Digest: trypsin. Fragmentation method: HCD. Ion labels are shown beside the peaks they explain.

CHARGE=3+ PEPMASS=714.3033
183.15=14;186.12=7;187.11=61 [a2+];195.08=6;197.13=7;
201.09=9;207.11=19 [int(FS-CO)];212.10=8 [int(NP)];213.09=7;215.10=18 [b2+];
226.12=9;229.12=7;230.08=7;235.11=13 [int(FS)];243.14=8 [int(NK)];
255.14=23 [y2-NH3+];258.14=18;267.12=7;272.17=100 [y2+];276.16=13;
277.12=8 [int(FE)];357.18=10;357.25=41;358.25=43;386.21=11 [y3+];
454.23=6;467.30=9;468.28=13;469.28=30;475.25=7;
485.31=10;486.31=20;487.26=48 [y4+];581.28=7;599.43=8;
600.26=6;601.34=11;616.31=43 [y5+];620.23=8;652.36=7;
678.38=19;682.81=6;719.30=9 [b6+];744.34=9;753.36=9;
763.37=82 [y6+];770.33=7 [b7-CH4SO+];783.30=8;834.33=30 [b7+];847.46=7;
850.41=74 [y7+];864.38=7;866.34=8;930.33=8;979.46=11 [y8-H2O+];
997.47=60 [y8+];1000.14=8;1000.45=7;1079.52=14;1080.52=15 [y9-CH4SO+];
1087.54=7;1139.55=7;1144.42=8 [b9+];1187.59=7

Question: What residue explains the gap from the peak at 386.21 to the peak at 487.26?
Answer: Difference 101.05, in line with threonine (T) (residue mass 101.05).

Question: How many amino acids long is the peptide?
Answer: A total of 17 residues.

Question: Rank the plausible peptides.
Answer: DVNKM[Oxidation]DDYM[Oxidation]FSFETNPR
P(correct): 99%
Alternatives: none close